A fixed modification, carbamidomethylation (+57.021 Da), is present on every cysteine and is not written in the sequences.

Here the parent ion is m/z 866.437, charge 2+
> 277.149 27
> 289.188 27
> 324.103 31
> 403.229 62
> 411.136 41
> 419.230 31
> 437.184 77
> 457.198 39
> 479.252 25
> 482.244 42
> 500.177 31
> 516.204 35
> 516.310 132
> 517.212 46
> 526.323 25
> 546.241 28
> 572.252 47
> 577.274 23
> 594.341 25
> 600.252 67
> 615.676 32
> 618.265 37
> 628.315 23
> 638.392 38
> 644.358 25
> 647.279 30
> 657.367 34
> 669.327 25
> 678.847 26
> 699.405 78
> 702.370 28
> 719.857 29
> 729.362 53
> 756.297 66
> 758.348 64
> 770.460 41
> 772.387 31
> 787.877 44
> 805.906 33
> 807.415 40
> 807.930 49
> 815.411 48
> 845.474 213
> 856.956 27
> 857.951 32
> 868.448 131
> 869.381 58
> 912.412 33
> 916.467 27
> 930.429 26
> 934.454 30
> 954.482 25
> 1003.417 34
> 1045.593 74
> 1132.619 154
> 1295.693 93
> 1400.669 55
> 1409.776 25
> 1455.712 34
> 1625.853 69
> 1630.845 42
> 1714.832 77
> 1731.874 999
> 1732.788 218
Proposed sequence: LYCYSSIDK[hydroxyisobutyryl]LNAAK (0.90)
PTMs: hydroxyisobutyrylation on K9
Chemical formula: C77H122N18O25S
Monoisotopic mass: 1730.8549 Da
Backbone bonds with an ion: 8 of 13
Protein's organism: Mus musculus
Order not shown by the fragments: L1-Y2, S6-I7, D8-K9, A12-K14
Peaks accounted for:
289.188: y3
403.229: y4
516.310: y5
845.474: y7
1045.593: y9
1132.619: y10
1295.693: y11
1455.712: y12
437.184: b3
600.252: b4
719.857: y12-NH3++
756.297: b6-H2O
869.381: b7-H2O
572.252: a4
411.136: int(CYS)

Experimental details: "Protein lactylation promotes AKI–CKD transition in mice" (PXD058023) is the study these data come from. Species sampled: Mus musculus. The sample: material: kidney. Enzymatic digestion was performed using trypsin. Data acquired on timsTOF Pro. Fragment peaks have been charge-reduced to 1+ wherever their charge could be determined.